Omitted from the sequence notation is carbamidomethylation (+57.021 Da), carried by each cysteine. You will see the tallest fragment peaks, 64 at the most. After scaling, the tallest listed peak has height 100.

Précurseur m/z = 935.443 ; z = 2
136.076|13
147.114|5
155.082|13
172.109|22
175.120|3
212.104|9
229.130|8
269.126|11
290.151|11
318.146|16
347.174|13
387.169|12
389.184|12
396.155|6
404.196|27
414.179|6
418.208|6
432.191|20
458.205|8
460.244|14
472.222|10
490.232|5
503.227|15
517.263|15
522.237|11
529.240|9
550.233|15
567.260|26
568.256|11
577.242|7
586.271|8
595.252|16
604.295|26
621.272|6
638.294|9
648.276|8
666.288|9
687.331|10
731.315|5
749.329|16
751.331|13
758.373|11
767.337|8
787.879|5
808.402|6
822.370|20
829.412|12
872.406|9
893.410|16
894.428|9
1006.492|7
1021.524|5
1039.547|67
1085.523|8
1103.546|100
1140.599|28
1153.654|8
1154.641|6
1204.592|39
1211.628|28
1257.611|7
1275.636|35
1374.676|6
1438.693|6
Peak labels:
* 147.11 = y_1
* 460.24 = y_4
* 517.26 = y_5
* 604.30 = y_6
* 751.33 = y_7
* 822.37 = y_8
* 893.41 = y_9
* 1006.49 = y_10
* 1103.55 = y_11
* 1204.59 = y_12
* 1275.64 = y_13
* 1438.69 = y_14
* 432.19 = b_5
* 595.25 = b_6
* 666.29 = b_7
* 767.34 = b_8
* 687.33 = y_7-CH4SO
* 758.37 = y_8-CH4SO
* 829.41 = y_9-CH4SO
* 1039.55 = y_11-CH4SO
* 1085.52 = y_11-H2O
* 1140.60 = y_12-CH4SO
* 1211.63 = y_13-CH4SO
* 1257.61 = y_13-H2O
* 787.88 = y_16-H2O^2+
* 414.18 = b_5-H2O
* 577.24 = b_6-H2O
* 648.28 = b_7-H2O
* 749.33 = b_8-H2O
* 404.20 = a_5
* 567.26 = a_6
* 638.29 = a_7
* 155.08 = int GP
* 212.10 = int GGP
* 269.13 = int GGPG
* 318.15 = int PGY
* 389.18 = int PGYA
* 490.23 = int PGYAT
* 136.08 = Imm-Y
Likeliest peptide: YGGPGYATPLAAM(ox)SGPSEK
Certainty: very strong, 99%
Molecular formula: C82H124N20O28S
Monoisotopic mass: 1868.8615 Da
Intensity explained: 75%
Cleavages seen: 12 of 18
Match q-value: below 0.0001
Neutral mass: 1868.871 Da
Order not shown by the fragments: Y1-G5, P16-E18

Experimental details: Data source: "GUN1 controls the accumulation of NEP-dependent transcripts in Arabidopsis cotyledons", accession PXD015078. The sample is from Arabidopsis thaliana. The sample: strain: Col-0; genotype: wild type; material: seedlings (cotyledons); treatment: none (no lincomycin); time: 6 days after sowing; extract: soluble protein fraction. Digestion: trypsin. The experiment used Q Exactive as its mass spectrometer.